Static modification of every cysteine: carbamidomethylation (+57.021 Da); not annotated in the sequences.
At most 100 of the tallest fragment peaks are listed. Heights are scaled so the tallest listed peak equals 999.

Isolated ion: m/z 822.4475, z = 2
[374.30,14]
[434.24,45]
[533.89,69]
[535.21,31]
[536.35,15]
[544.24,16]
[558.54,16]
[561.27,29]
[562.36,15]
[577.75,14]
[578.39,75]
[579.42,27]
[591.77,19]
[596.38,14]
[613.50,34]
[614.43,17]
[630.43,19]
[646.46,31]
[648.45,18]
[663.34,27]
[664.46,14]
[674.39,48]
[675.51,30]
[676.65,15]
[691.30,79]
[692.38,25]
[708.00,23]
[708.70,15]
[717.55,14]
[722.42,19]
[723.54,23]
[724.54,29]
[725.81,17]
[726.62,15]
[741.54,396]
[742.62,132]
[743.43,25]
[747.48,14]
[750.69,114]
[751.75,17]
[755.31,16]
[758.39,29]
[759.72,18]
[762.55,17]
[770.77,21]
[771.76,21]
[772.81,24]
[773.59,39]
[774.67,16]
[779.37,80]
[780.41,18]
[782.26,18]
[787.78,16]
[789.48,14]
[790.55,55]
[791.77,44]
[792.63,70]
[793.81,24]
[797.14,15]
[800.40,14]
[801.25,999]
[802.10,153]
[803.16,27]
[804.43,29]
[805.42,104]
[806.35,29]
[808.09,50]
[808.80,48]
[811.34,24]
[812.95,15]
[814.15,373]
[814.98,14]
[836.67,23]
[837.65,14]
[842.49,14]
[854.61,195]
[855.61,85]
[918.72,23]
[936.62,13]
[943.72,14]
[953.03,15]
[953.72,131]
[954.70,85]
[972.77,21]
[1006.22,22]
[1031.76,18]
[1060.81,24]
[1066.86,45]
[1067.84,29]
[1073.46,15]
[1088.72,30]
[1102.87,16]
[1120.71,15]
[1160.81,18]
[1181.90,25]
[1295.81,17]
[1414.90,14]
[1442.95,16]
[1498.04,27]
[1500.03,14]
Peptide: [Carbamyl]-TGFNDIVLPNRGGLK (moderate)
Assigned peaks: b5-NH3 = 561.27, b5 = 578.39, b5 isotope = 579.42, a6 = 663.34, b6-NH3 = 674.39, b6 = 691.30, b6 isotope = 692.38, y7-H2O = 723.54, y7-NH3 = 724.54, y7 = 741.54, y7 isotope = 742.62, y14++ = 750.69, b7-NH3 = 773.59, b7-NH3 isotope = 774.67, b7 = 790.55, y8-H2O = 836.67, y8 = 854.61, y8 isotope = 855.61, y9 = 953.72, y9 isotope = 954.70, y10 = 1066.86, y10 isotope = 1067.84, y11 = 1181.90, b14 = 1498.04

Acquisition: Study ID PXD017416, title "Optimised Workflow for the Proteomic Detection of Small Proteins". The sample derives from Bacillus subtilis subsp. subtilis str. 168. Recorded for this sample: strain: 168 trp+; material: cells; extract: Lys-C digest; method: LTQ Orbitrap Elite, CID. Fragmentation used: CID. Expect fragment mass errors of up to 0.5 m/z.